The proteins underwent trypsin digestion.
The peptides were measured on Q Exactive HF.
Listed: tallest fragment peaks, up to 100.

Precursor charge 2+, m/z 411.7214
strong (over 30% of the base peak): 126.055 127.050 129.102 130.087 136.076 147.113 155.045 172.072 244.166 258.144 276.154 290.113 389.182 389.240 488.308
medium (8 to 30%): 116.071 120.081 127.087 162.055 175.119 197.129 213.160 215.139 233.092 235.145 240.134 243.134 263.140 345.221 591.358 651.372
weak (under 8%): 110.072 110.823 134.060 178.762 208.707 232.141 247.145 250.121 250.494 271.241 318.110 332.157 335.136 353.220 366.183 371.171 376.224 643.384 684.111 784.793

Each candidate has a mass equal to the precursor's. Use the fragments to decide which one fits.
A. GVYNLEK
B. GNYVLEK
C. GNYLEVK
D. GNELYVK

Option B, GNYVLEK. Matched b and y ions by option: 3 for A, 7 for B, 5 for C and 3 for D.

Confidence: confident
Annotation:
136.08 imm(Y)
147.11 y1
389.24 y3
258.14 y2-H2O
129.10 y1-H2O
276.15 y2
130.09 y1-NH3
172.07 b2
155.05 b2-NH3
488.31 y4
235.15 internal-YV-CO
651.37 y5
263.14 internal-YV
243.13 internal-LE
215.14 internal-LE-CO
213.16 internal-VL
318.11 b3-NH3
335.14 b3
376.22 internal-YVL